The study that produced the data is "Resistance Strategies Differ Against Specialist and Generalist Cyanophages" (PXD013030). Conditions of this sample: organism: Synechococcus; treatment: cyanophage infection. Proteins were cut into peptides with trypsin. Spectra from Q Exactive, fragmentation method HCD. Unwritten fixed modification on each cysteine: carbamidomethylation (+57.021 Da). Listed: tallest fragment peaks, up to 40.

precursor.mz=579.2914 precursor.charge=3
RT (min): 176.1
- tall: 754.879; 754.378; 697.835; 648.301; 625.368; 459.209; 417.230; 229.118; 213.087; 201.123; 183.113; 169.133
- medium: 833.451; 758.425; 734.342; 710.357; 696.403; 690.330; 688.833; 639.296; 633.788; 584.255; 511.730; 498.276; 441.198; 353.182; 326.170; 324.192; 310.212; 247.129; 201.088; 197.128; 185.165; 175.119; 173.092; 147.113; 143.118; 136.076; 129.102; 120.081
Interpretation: EVLVGIEFDAPQGPVK and a calcium ion in place of two protons (+37.947 Da), position not fixed by the fragments
Chance of being right: 40%
Close rivals: something else [60%]
Ion assignments: {"147.113": "y1", "625.368": "y6", "696.403": "y7", "648.301": "y12++", "697.835": "y13++", "754.378": "y14++", "229.118": "b2", "129.102": "y1-H2O", "639.296": "y12-H2O++", "688.833": "y13-H2O++", "324.192": "b3-H2O", "201.123": "a2", "169.133": "PV-CO internal", "197.128": "PV internal", "120.081": "immonium F", "754.879": "y14++ isotope"}